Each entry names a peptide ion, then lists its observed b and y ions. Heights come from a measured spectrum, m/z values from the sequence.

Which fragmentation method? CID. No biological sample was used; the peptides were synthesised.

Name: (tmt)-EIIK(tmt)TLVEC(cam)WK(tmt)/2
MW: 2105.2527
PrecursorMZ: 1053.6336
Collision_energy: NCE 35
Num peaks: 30
359.213 16 b1
376.276 57 y1
472.297 28 b2
522.347 6 b5^2
532.294 4 y6^2
562.355 28 y2
578.889 4 b6^2
585.381 23 b3
628.423 4 b7^2
692.944 4 b8^2
722.386 77 y3
761.447 25 y8^2
772.960 7 b9^2
817.989 35 y9^2
851.428 78 y4
865.999 9 b10^2
874.531 100 y10^2
942.639 61 b4
950.497 55 y5
1043.687 13 b5
1063.581 22 y6
1156.771 38 b6
1164.628 70 y7
1255.839 55 b7
1384.882 52 b8
1521.886 36 y8
1544.912 13 b9
1634.970 16 y9
1730.992 14 b10
1748.054 7 y10

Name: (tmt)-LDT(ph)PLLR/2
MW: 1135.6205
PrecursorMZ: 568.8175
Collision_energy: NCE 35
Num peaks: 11
175.119 4 y1
288.203 7 y2
343.254 4 b1
401.287 1 y3
458.281 17 b2
498.340 100 y4
639.295 6 b3
679.354 4 y5
794.381 1 y6
849.432 6 b5
962.516 7 b6

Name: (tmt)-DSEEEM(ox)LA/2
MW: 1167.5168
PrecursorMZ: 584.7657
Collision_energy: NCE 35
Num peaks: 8
203.139 12 y2
345.197 3 b1
350.174 6 y3
479.217 6 y4
561.272 9 b3
690.314 15 b4
819.357 15 b5
966.392 100 b6

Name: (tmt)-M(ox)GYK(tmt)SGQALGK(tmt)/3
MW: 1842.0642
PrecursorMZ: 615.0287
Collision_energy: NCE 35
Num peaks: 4
433.297 100 y2
546.381 100 y3
733.940 100 y10^2
734.405 100 b10^2

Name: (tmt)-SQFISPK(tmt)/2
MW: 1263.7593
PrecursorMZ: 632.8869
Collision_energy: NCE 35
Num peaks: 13
317.202 17 b1
376.276 36 y1
445.261 32 b2
473.328 100 y2
474.789 27 y6^2
560.361 73 y3
592.329 61 b3
673.445 37 y4
705.413 68 b4
792.445 64 b5
820.513 31 y5
889.498 2 b6
948.572 15 y6

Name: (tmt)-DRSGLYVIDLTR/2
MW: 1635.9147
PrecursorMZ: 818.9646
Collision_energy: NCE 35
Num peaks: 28
345.197 10 b1
358.719 1 y6^2
389.251 62 y3
496.792 3 y8^2
501.298 3 b2
504.278 3 y4
510.787 1 b7^2
567.329 4 b8^2
588.330 2 b3
617.362 4 y5
624.843 40 b9^2
645.352 2 b4
646.870 100 y11^2
681.385 10 b10^2
716.430 3 y6
731.909 11 b11^2
758.436 6 b5
879.493 5 y7
921.499 5 b6
992.578 5 y8
1020.568 4 b7
1049.599 8 y9
1133.652 8 b8
1136.631 16 y10
1248.679 89 b9
1292.732 3 y11
1361.763 4 b10
1462.810 8 b11

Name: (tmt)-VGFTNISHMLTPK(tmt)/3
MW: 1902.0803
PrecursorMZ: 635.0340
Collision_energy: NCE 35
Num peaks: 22
329.239 2 b1
344.234 1 y4^2
376.276 17 y1
473.328 100 y2
478.283 9 y6^2
521.799 4 y7^2
543.301 57 b8^2
574.376 45 y3
578.341 2 y8^2
608.821 60 b9^2
665.363 50 b10^2
687.460 51 y4
715.887 30 b11^2
748.419 9 b5
764.413 1 b12^2
787.932 3 y12^2
818.501 26 y5
861.503 12 b6
948.535 26 b7
955.560 3 y6
1042.592 1 y7
1085.594 3 b8

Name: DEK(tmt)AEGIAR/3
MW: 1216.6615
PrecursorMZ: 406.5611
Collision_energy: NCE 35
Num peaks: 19
175.119 7 y1
245.077 27 b2
246.156 13 y2
273.156 3 y5^2
301.671 56 b3^2
308.674 13 y6^2
337.190 33 b4^2
359.240 11 y3
401.711 1 b5^2
416.262 100 y4
430.222 9 b6^2
486.764 7 b7^2
487.303 71 y7^2
522.282 7 b8^2
545.304 44 y5
551.825 1 y8^2
602.335 32 b3
616.341 18 y6
673.372 6 b4

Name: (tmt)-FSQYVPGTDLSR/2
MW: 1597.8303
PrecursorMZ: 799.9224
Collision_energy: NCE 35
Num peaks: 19
375.235 32 y3
377.239 13 b1
464.271 8 b2
490.262 3 y4
591.310 2 y5
592.329 22 b3
648.331 3 y6
745.384 81 y7
755.393 56 b4
844.452 17 y8
854.461 100 b5
1007.516 20 y9
1008.535 8 b7
1109.583 3 b8
1135.574 6 y10
1222.606 30 y11
1224.610 33 b9
1337.694 3 b10
1424.726 5 b11

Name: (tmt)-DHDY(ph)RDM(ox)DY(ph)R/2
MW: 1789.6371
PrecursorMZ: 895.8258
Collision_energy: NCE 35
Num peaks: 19
345.197 70 b1
418.149 100 y2
476.173 1 y6^2
482.256 2 b2
533.176 4 y3
597.283 98 b3
680.211 43 y4
687.255 11 b8^2
795.238 11 y5
808.770 11 b9^2
840.313 12 b4
996.414 7 b5
1111.441 36 b6
1194.369 46 y7
1258.476 8 b7
1309.396 9 y8
1373.503 83 b8
1446.454 49 y9
1616.533 2 b9

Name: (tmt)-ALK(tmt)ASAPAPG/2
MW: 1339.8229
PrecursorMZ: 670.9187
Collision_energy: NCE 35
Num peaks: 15
301.207 1 b1
341.182 4 y4
412.219 1 y5
465.313 9 b5^2
500.831 35 b6^2
549.358 9 b7^2
584.876 100 b8^2
633.403 4 b9^2
771.549 3 b3
842.586 2 b4
927.546 4 y8
929.618 3 b5
1000.656 19 b6
1040.630 2 y9
1168.745 6 b8

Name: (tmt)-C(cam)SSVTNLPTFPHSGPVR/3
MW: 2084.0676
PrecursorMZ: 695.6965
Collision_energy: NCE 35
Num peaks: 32
326.680 11 y6^2
371.240 2 y3
375.206 17 y7^2
390.201 3 b1
428.262 11 y4
448.741 9 y8^2
477.233 2 b2
499.264 2 y9^2
515.294 20 y5
547.791 56 y10^2
564.265 13 b3
604.333 13 y11^2
652.353 14 y6
661.354 8 y12^2
663.333 39 b4
711.878 1 y13^2
749.405 93 y7
761.412 2 y14^2
764.381 14 b5
785.898 6 b12^2
829.414 12 b13^2
848.444 3 y16^2
857.925 4 b14^2
878.424 79 b6
896.474 17 y8
955.985 11 b16^2
991.508 87 b7
997.521 13 y9
1094.574 100 y10
1189.608 4 b9
1207.658 2 y11
1336.677 6 b10

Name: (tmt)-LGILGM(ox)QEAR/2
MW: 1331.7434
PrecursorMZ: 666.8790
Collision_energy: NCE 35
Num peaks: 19
246.156 35 y2
343.254 89 b1
354.161 1 y6^2
375.199 21 y3
400.276 28 b2
495.755 7 y9^2
503.257 16 y4
513.360 82 b3
626.444 98 b4
650.293 16 y5
683.465 14 b5
707.314 51 y6
820.398 54 y7
830.501 30 b6
933.482 13 y8
958.559 30 b7
990.504 100 y9
1087.602 56 b8
1158.639 37 b9

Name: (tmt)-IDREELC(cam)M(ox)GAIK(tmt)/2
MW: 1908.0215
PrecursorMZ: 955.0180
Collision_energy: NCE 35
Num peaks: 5
376.276 11 y1
726.381 21 y10^2
872.468 5 b5
924.484 100 y6
1533.760 5 b11